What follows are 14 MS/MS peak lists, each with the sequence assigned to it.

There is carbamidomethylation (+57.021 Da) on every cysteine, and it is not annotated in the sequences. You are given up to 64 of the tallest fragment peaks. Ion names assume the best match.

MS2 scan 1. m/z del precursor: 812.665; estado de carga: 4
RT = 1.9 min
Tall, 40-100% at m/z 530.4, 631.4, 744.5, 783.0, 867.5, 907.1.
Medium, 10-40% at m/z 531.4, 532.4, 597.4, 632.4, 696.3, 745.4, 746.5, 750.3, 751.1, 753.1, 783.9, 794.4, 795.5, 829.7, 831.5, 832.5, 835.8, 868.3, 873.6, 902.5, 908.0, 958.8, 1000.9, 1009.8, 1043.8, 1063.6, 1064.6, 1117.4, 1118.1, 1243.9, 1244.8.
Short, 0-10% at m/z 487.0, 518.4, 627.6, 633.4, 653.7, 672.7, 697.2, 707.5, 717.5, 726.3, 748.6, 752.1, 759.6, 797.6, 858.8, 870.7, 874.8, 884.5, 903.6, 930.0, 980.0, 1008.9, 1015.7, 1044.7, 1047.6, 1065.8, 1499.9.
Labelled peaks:
| m/z | ion |
|---|---|
| 530.4 | y6+ |
| 631.4 | y7+ +T |
| 744.5 | y8+ +L |
| 831.5 | y9+ +S |
| 902.5 | y10+ +A |
| 783.0 | y16++ |
| 627.6 | b11++ |
| 1499.9 | b13+ +FV |
| 1043.8 | b19++ |
| 726.3 | y8-H2O+ |
| 696.3 | b6-H2O+ |
| 907.1 | b16-H2O++ |
| 1117.4 | y22++ or b20++ |
| 531.4 | y6+ M+1 |
| 632.4 | y7+ M+1 |
| 832.5 | y9+ M+1 |
| 903.6 | y10+ M+1 |
Best match: FFAQYGVTTTHFVPSM(+15.99)LAAFIASLTPASAGK
Probability correct: 90%
Close rivals: n/a
Chemical formula: C152H227N35O42S | Monoisotopic mass: 3246.6424 Da | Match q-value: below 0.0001 | Order taken from the database: F1-H11, F12-V13, P14-S15, M16-A19, F20-I21, P26-K31

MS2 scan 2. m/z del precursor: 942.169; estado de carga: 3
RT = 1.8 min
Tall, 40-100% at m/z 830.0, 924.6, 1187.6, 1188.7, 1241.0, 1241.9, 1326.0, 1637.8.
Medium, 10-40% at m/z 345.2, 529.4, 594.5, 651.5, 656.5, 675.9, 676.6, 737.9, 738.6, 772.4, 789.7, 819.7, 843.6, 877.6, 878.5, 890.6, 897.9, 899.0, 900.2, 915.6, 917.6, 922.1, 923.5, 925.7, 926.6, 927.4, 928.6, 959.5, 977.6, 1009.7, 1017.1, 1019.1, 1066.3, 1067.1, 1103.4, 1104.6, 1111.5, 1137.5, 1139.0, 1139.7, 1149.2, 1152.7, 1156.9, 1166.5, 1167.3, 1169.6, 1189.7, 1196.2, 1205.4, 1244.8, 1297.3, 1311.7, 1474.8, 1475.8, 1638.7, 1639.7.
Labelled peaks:
| m/z | ion |
|---|---|
| 345.2 | y3+ +GIR |
| 529.4 | y5+ +LA |
| 789.7 | y7+ +LM(+15.99) |
| 890.6 | y8+ +T |
| 977.6 | y9+ +S |
| 1187.6 | y11+ +PL |
| 594.5 | y11++ |
| 675.9 | y12++ +Y |
| 1139.0 | y19++ |
| 830.0 | y21+++ +PI |
| 1311.7 | b11+ |
| 656.5 | b11++ |
| 1474.8 | b12+ +Y |
| 737.9 | b12++ |
| 1637.8 | b13+ +Y |
| 819.7 | b13++ |
| 924.6 | b15++ +PL |
| 1205.4 | b20++ |
| 1241.0 | b21++ +A |
| 1326.0 | b23++ +GI |
| 772.4 | y7-NH3+ |
| 915.6 | b15-H2O++ |
| 1009.7 | b17-H2O++ |
| 1188.7 | y11+ M+1 |
| 1475.8 | b12+ M+1 |
| 1638.7 | b13+ M+1 |
Best match: (-17.03)-QLLPIYDKPM(+15.99)IYYPLSTLM(+15.99)LAGIR
Probability correct: 99%
Close rivals: n/a
Chemical formula: C133H210N28O35S2 | Monoisotopic mass: 2823.4955 Da | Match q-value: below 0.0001 | Order taken from the database: Q1-L3, P4-I5, Y6-I11, P14-L15, L18-M19, G22-I23

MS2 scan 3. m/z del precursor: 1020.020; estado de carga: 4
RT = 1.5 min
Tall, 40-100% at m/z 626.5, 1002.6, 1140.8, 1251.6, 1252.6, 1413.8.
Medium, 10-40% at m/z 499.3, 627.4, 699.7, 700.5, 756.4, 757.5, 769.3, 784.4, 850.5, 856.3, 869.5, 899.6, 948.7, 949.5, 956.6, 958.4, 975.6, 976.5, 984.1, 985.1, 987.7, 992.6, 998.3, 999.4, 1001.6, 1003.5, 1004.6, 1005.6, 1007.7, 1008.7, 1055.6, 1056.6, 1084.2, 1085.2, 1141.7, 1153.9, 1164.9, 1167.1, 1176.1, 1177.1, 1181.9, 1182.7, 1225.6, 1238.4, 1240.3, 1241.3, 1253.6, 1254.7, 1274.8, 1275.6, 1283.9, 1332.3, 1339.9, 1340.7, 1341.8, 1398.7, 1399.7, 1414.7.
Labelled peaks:
| m/z | ion |
|---|---|
| 499.3 | y4+ |
| 627.4 | y5+ +K |
| 756.4 | y6+ +E |
| 869.5 | y7+ +L |
| 1055.6 | y9+ +GE |
| 1251.6 | y11+ +PV |
| 626.5 | y11++ |
| 1398.7 | y12+ +F |
| 899.6 | y16++ |
| 1181.9 | y21++ |
| 1238.4 | y22++ +L |
| 1225.6 | b11+ |
| 1140.8 | b20++ |
| 1176.1 | b21++ +A |
| 1240.3 | b22++ +Q |
| 1283.9 | b23++ +S |
| 1413.8 | b25++ +LF |
| 1167.1 | b21-H2O++ |
| 1274.8 | b23-H2O++ |
| 1084.2 | b19++ or y28+++ |
| 757.5 | y6+ M+1 |
| 1056.6 | y9+ M+1 |
| 1252.6 | y11+ M+1 |
| 1399.7 | y12+ M+1 |
Best match: GLDGNKDQSYFLYTLGHEQIAQSLFPVGELEKPQVR
Probability correct: 99%
Close rivals: n/a
Chemical formula: C184H282N48O57 | Monoisotopic mass: 4076.0643 Da | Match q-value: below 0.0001 | Order taken from the database: G1-F11, L12-T14, G16-I20, P26-V27, G28-E29, P33-R36

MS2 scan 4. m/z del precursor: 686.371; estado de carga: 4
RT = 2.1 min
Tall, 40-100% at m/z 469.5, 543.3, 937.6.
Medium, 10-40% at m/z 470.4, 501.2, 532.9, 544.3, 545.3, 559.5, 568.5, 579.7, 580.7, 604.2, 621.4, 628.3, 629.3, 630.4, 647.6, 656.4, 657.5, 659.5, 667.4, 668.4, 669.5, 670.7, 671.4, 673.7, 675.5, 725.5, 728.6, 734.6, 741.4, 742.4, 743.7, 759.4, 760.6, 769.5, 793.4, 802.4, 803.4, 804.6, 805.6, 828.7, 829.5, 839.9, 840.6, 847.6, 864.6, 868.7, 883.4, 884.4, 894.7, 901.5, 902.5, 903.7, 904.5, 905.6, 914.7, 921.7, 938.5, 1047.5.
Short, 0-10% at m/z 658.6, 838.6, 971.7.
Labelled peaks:
| m/z | ion |
|---|---|
| 543.3 | y5+ |
| 656.4 | y6+ +L |
| 769.5 | y7+ +L |
| 937.6 | y9+ +PA |
| 469.5 | y9++ |
| 804.6 | y15++ |
| 921.7 | y17++ +YA |
| 759.4 | b7+ |
| 901.5 | b9+ +AA |
| 725.5 | b14++ |
| 903.7 | b17++ +ENL |
| 628.3 | b6-H2O+ |
| 629.3 | b6-NH3+ |
| 741.4 | b7-H2O+ |
| 742.4 | b7-NH3+ |
| 1047.5 | b10-NH3+ |
| 544.3 | y5+ M+1 |
| 657.5 | y6+ M+1 |
| 902.5 | b9+ M+1 |
| 938.5 | y9+ M+1 |
Best match: EALFNAIAAYASNIENLPALLPAVEK
Probability correct: 90%
Close rivals: n/a
Chemical formula: C126H200N30O38 | Monoisotopic mass: 2741.4640 Da | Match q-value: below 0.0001 | Order taken from the database: E1-I7, Y10-A11, S12-I14, E15-L17, P18-A19, P22-K26

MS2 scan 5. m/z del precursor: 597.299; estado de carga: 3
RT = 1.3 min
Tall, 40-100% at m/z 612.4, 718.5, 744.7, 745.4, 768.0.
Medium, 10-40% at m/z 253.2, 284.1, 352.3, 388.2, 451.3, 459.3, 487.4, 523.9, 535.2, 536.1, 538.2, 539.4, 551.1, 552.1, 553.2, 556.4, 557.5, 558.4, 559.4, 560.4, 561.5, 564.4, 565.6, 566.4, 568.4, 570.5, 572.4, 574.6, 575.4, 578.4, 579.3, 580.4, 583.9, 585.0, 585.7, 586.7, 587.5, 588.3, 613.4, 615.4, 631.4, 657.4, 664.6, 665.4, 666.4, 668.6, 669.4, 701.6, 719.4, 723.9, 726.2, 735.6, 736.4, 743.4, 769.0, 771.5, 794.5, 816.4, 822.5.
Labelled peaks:
| m/z | ion |
|---|---|
| 388.2 | y3+ +QLK |
| 459.3 | y4+ +A |
| 572.4 | y5+ +I |
| 701.6 | y6+ +E |
| 816.4 | y7+ +D |
| 523.9 | y9++ +TE |
| 580.4 | y10++ +L |
| 794.5 | y14++ |
| 666.4 | b12++ |
| 822.5 | b15++ +AQL |
| 744.7 | y13++ or b7+ |
Best match: DSVPMTLTEDEIAQLK
Probability correct: 99%
Close rivals: n/a
Chemical formula: C76H128N18O29S | Monoisotopic mass: 1788.8815 Da | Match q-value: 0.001 | Order taken from the database: D1-S2, V3-T6, T8-E9, Q14-L15

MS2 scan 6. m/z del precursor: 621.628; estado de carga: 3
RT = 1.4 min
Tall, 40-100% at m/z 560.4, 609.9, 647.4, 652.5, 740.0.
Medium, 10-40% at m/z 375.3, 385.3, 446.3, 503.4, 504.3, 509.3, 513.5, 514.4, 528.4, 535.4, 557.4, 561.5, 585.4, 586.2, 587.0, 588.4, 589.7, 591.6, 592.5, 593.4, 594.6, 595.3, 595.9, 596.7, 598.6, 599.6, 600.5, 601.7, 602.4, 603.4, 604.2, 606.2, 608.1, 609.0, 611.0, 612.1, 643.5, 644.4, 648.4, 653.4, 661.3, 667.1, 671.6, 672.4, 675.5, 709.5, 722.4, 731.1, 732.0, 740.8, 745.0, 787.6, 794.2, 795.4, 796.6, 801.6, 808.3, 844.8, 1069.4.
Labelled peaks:
| m/z | ion |
|---|---|
| 375.3 | y3+ +LSR |
| 446.3 | y4+ +A |
| 503.4 | y5+ +G |
| 560.4 | y6+ +G |
| 647.4 | y7+ +S |
| 528.4 | y10++ +NM(+15.99)F |
| 601.7 | y11++ +F |
| 675.5 | y12++ +M(+15.99) |
| 740.0 | y13++ +E |
| 796.6 | y14++ +I |
| 385.3 | b4+ |
| 514.4 | b5+ +E |
| 661.3 | b6+ +M(+15.99) |
| 1069.4 | b9+ +FNM(+15.99) |
| 535.4 | b9++ |
| 609.0 | b10++ +F |
| 652.5 | b11++ +S |
| 709.5 | b13++ +GG |
| 745.0 | b14++ +A |
| 801.6 | b15++ +L |
| 643.5 | b11-H2O++ |
| 504.3 | y5+ M+1 |
| 561.5 | y6+ M+1 |
| 648.4 | y7+ M+1 |
Best match: GTIIEM(+15.99)FNM(+15.99)FSGGALSR
Probability correct: 99%
Close rivals: n/a
Chemical formula: C80H127N21O26S2 | Monoisotopic mass: 1861.8703 Da | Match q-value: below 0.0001 | Order taken from the database: G1-I3, N8-M9, S16-R17

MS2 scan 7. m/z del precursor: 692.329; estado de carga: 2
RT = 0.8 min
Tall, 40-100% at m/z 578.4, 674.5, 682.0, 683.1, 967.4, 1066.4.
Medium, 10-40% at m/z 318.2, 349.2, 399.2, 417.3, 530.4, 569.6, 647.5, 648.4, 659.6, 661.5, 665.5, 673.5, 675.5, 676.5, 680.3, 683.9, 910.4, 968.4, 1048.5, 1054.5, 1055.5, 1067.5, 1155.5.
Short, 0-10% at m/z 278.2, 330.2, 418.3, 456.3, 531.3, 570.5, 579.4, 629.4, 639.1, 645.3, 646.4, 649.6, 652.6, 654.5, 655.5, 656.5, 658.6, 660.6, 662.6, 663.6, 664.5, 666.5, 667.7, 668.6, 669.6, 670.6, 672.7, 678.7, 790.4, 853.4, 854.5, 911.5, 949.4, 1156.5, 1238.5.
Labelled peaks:
| m/z | ion |
|---|---|
| 318.2 | y3+ +GNK |
| 530.4 | y5+ +LV |
| 853.4 | y7+ +CY |
| 910.4 | y8+ +G |
| 967.4 | y9+ +G |
| 1054.5 | y10+ +S |
| 1155.5 | y11+ +T |
| 578.4 | y11++ |
| 330.2 | b3+ +DIT |
| 854.5 | b8+ |
| 1066.4 | b10+ +LV |
| 456.3 | b5-H2O+ |
| 1048.5 | b10-H2O+ |
| 399.2 | b4-H2O+ or y4-H2O+ |
| 417.3 | y4+ or b4+ |
| 683.1 | parent-H2O++ |
| 911.5 | y8+ M+1 |
| 968.4 | y9+ M+1 |
| 1055.5 | y10+ M+1 |
| 1067.5 | b10+ M+1 |
| 1156.5 | y11+ M+1 |
Best match: DITSGGCYLVGNK
Probability correct: 99%
Close rivals: n/a
Chemical formula: C58H94N16O21S | Monoisotopic mass: 1382.6500 Da | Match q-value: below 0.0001 | Order taken from the database: D1-I2, C7-Y8, L9-V10, G11-K13

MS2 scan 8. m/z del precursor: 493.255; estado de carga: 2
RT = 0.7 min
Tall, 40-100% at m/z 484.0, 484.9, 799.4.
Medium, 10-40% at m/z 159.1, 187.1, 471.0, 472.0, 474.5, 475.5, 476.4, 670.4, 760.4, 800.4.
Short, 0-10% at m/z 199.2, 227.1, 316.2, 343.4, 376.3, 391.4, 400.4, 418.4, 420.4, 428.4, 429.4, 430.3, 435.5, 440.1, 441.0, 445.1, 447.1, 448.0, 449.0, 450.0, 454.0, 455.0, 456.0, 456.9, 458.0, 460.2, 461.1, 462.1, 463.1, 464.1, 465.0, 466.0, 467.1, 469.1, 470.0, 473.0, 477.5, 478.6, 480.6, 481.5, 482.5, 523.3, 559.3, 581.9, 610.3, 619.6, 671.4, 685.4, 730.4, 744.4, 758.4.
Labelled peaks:
| m/z | ion |
|---|---|
| 376.3 | y3+ +TQK |
| 523.3 | y4+ +F |
| 670.4 | y5+ +F |
| 799.4 | y6+ +E |
| 400.4 | y6++ |
| 187.1 | b2+ +SV |
| 316.2 | b3+ +E |
| 463.1 | b4+ +F |
| 610.3 | b5+ +F |
| 159.1 | a2+ |
| 484.0 | parent-H2O++ |
| 671.4 | y5+ M+1 |
| 800.4 | y6+ M+1 |
Best match: SVEFFTQK
Probability correct: 85%
Close rivals: n/a
Chemical formula: C46H68N10O14 | Monoisotopic mass: 984.4916 Da | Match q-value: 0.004 | Order taken from the database: S1-V2, T6-K8

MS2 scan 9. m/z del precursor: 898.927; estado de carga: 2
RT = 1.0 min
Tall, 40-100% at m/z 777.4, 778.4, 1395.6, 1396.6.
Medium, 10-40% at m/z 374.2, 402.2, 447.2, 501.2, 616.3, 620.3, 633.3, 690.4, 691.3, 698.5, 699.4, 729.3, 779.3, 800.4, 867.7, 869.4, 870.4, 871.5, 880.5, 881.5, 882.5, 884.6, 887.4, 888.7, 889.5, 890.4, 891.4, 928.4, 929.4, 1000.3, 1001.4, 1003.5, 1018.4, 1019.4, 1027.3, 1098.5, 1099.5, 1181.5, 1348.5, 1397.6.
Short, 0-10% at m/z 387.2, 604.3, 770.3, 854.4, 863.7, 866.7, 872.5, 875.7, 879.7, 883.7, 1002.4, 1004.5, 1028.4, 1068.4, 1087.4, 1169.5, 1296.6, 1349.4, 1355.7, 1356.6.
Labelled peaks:
| m/z | ion |
|---|---|
| 387.2 | y3+ +PDR |
| 501.2 | y4+ +N |
| 616.3 | y5+ +D |
| 729.3 | y6+ +I |
| 800.4 | y7+ +A |
| 928.4 | y8+ +Q |
| 1027.3 | y9+ +V |
| 1098.5 | y10+ +A |
| 1169.5 | y11+ +A |
| 1395.6 | y13+ +PE |
| 698.5 | y13++ |
| 402.2 | b4+ |
| 770.3 | b8+ |
| 869.4 | b9+ +V |
| 1068.4 | b11+ +QA |
| 1181.5 | b12+ +I |
| 1296.6 | b13+ +D |
| 374.2 | a4+ |
| 889.5 | parent-H2O++ |
| 870.4 | b9+ M+1 |
| 929.4 | y8+ M+1 |
| 1028.4 | y9+ M+1 |
| 1099.5 | y10+ M+1 |
| 1396.6 | y13+ M+1 |
Best match: ACGLPEAAVQAIDNPDR
Probability correct: 99%
Close rivals: n/a
Chemical formula: C74H121N23O27S | Monoisotopic mass: 1795.8523 Da | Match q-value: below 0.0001 | Order taken from the database: A1-L4, P5-E6, P15-R17

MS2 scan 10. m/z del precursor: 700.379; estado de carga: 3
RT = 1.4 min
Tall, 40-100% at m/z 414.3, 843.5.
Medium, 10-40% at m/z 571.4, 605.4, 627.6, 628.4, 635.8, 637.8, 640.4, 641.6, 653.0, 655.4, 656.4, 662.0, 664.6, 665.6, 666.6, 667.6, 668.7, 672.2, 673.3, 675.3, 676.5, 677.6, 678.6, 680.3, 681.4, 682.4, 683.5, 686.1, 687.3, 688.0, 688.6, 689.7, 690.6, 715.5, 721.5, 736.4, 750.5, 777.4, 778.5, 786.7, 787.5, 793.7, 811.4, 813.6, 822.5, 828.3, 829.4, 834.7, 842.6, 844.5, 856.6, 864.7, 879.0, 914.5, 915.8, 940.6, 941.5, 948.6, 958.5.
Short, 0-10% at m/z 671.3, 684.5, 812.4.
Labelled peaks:
| m/z | ion |
|---|---|
| 414.3 | y4+ |
| 628.4 | y6+ +DV |
| 715.5 | y7+ +S |
| 829.4 | y8+ +N |
| 958.5 | y9+ +E |
| 571.4 | b10++ |
| 736.4 | b13++ +ENS |
| 843.5 | b15++ +DV |
| 948.6 | b17++ +PI |
Best match: KGLQPLYDILENSDVPIGK
Probability correct: 99%
Close rivals: n/a
Chemical formula: C95H155N23O30 | Monoisotopic mass: 2098.1310 Da | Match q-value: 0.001 | Order taken from the database: K1-L10, D14-V15, P16-I17, G18-K19

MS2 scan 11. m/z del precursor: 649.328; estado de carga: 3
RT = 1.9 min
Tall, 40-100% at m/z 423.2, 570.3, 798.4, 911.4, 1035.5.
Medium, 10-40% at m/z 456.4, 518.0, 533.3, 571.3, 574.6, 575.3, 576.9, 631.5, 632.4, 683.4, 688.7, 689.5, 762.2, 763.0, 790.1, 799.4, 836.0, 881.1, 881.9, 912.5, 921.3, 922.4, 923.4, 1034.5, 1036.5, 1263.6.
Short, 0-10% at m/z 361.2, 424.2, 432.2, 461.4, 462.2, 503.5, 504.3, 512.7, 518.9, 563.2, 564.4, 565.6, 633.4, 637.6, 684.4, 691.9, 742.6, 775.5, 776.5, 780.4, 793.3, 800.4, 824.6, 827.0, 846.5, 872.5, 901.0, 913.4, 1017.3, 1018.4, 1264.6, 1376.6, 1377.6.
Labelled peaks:
| m/z | ion |
|---|---|
| 423.2 | y3+ +FEK |
| 570.3 | y4+ +F |
| 683.4 | y5+ +L |
| 798.4 | y6+ +D |
| 911.4 | y7+ +L |
| 456.4 | y7++ |
| 512.7 | y8++ +I |
| 576.9 | y9++ +Q |
| 691.9 | y11++ +TE |
| 742.6 | y12++ +T |
| 922.4 | b8+ |
| 1035.5 | b9+ +I |
| 574.6 | b10++ +L |
| 1263.6 | b11+ +D |
| 1376.6 | b12+ +L |
| 688.7 | b12++ |
| 762.2 | b13++ +F |
| 836.0 | b14++ +F |
| 780.4 | y6-H2O+ |
| 872.5 | y14-H2O++ |
| 827.0 | b14-H2O++ |
| 632.4 | b11++ or y10-H2O++ |
| 424.2 | y3+ M+1 |
| 571.3 | y4+ M+1 |
| 684.4 | y5+ M+1 |
| 799.4 | y6+ M+1 |
| 912.5 | y7+ M+1 |
| 923.4 | b8+ M+1 |
| 1036.5 | b9+ M+1 |
| 1264.6 | b11+ M+1 |
| 1377.6 | b12+ M+1 |
Best match: ALDYTTEQILDLFFEK
Probability correct: 99%
Close rivals: n/a
Chemical formula: C91H136N18O29 | Monoisotopic mass: 1944.9721 Da | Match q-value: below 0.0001 | Order taken from the database: A1-Y4, T6-E7, E15-K16

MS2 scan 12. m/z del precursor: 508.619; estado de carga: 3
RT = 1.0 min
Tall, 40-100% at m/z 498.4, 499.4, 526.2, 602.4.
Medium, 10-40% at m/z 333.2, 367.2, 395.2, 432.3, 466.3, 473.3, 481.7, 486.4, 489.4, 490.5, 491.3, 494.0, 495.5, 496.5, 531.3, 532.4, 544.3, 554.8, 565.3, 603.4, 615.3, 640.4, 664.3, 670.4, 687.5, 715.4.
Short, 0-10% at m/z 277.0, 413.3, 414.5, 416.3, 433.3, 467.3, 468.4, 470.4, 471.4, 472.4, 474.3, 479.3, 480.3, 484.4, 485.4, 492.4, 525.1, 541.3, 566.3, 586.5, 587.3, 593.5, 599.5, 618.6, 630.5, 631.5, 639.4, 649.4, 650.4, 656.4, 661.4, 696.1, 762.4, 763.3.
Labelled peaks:
| m/z | ion |
|---|---|
| 416.3 | y4+ |
| 473.3 | y5+ +G |
| 544.3 | y6+ +A |
| 656.4 | y13++ |
| 554.8 | b11++ |
| 649.4 | b6-H2O+ |
| 650.4 | b6-NH3+ |
| 526.2 | b10++ or y6-H2O+ |
| 474.3 | y5+ M+1 |
Best match: VIQNPDLSLAGGAIR
Probability correct: 90%
Close rivals: n/a
Chemical formula: C66H114N20O21 | Monoisotopic mass: 1522.8467 Da | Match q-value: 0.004 | Order taken from the database: V1-I2, Q3-L9, G12-R15

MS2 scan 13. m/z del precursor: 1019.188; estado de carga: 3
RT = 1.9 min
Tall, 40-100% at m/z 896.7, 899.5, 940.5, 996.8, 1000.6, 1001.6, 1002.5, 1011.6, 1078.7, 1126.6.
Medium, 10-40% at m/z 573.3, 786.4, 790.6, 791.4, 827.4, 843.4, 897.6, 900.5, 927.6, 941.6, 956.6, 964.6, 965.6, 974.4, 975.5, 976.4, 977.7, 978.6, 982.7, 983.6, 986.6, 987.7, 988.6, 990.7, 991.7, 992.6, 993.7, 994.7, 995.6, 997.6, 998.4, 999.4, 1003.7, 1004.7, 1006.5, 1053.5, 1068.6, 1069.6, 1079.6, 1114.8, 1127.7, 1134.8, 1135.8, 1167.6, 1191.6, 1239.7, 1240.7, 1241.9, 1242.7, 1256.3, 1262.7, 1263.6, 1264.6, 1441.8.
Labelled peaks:
| m/z | ion |
|---|---|
| 573.3 | y5+ |
| 1011.6 | y9+ |
| 1126.6 | y10+ +D |
| 1239.7 | y11+ +L |
| 1262.7 | y23++ |
| 843.4 | b8+ |
| 1069.6 | b10+ +LL |
| 965.6 | b18++ |
| 956.6 | b9+ or b18-H2O++ |
| 1127.7 | y10+ M+1 |
| 1240.7 | y11+ M+1 |
Best match: ALAM(+15.99)EPDVLLFDEPTSALDPELVGEVLR
Probability correct: 90%
Close rivals: n/a
Chemical formula: C136H219N31O46S | Monoisotopic mass: 3054.5471 Da | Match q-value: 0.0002 | Order taken from the database: A1-E5, P6-V8, F11-A17, P20-V23, G24-R28

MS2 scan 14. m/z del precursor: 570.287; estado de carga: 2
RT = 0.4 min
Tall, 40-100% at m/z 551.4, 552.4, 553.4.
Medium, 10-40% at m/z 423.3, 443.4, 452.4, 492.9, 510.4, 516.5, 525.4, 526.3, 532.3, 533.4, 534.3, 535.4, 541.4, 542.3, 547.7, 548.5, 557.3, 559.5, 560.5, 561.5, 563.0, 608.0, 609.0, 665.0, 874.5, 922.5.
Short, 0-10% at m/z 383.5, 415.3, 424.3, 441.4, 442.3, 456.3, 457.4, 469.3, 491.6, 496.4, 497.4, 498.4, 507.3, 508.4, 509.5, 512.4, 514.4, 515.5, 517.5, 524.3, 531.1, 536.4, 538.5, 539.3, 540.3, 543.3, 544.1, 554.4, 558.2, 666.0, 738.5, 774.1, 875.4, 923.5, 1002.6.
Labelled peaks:
| m/z | ion |
|---|---|
| 874.5 | y8+ |
| 1002.6 | y9+ +Q |
| 510.4 | b4+ |
| 922.5 | b8+ |
| 514.4 | y5-NH3+ |
| 875.4 | y8+ M+1 |
| 923.5 | b8+ M+1 |
Best match: HQDEVLAEAK
Probability correct: 90%
Close rivals: n/a
Chemical formula: C48H78N14O18 | Monoisotopic mass: 1138.5619 Da | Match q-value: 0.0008 | Order taken from the database: D3-E4, V5-E8, A9-K10

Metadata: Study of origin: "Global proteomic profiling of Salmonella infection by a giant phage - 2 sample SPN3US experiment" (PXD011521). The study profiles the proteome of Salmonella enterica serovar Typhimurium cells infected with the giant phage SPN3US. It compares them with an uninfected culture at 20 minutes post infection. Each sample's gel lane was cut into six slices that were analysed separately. The digesting enzyme was trypsin. Instrument used: LTQ Orbitrap Velos. Fragment tolerance: 0.5 m/z.